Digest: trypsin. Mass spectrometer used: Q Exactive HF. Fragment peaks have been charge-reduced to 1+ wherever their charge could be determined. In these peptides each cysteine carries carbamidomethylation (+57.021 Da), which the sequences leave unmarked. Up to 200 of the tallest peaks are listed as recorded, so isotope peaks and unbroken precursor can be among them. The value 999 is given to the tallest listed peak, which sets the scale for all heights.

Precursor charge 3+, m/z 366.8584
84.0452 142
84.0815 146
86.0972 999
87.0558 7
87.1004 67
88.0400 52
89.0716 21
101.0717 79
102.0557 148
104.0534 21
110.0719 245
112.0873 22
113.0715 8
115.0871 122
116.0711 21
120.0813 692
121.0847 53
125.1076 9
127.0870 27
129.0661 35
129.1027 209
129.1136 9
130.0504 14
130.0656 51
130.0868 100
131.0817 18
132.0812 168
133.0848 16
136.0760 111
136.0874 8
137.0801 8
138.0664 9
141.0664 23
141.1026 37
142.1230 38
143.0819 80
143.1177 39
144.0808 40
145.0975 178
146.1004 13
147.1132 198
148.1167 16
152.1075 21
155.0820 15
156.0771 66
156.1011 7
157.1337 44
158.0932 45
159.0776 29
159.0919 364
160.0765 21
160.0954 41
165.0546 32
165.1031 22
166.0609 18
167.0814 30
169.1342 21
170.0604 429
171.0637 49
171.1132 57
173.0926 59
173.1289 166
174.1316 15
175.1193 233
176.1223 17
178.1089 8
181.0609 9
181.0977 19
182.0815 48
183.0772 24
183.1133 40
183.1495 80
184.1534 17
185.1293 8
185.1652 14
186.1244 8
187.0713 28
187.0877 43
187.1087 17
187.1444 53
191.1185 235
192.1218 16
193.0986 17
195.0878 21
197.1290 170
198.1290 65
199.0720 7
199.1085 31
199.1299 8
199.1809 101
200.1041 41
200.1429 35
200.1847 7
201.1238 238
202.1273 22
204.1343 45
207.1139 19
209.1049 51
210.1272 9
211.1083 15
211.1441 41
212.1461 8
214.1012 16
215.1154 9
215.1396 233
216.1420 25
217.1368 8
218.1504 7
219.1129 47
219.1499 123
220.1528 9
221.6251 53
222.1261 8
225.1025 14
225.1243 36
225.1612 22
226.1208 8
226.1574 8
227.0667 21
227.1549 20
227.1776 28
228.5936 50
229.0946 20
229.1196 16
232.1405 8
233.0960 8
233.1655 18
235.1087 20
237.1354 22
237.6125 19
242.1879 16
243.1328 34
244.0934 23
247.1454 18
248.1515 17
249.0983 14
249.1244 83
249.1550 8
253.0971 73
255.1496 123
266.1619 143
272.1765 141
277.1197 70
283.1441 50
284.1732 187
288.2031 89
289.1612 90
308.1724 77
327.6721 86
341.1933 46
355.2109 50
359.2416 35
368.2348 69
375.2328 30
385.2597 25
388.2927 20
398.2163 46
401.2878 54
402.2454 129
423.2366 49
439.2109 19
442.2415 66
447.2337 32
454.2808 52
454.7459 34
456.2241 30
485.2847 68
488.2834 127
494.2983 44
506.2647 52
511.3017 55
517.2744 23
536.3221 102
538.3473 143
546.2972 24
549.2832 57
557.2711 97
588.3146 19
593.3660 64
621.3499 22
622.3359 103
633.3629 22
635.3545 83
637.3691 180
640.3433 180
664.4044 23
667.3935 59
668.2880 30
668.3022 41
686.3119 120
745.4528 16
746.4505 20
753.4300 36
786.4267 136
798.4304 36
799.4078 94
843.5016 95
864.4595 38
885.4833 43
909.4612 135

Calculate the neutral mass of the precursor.
1097.553 Da. Working: subtract the proton mass 1.00728 from the m/z, then multiply by 3.

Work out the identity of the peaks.
y1 at 147.1132; y2 at 284.1732; y3 at 355.2109; y3^2 at 178.1089; y4 at 442.2415; y4^2 at 221.6251; y5 at 557.2711; y6 at 686.3119; y7 at 799.4078; y1-H2O at 129.1027; y1-NH3 at 130.0868; y2-H2O at 266.1619; y6-H2O at 668.3022; a2 at 272.1765; a3 at 385.2597; Imm-E-H2O at 84.0452; Imm-K-NH3 at 84.0815; Imm-L/I at 86.0972; Imm-D at 88.0400; Imm-E at 102.0557; Imm-H at 110.0719; Imm-W at 159.0919; Imm-L/I 13C at 87.1004; y1 13C at 148.1167; Imm-W 13C at 160.0954; y4^2 13C at 222.1261

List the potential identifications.
WILEDSAHK (almost certain)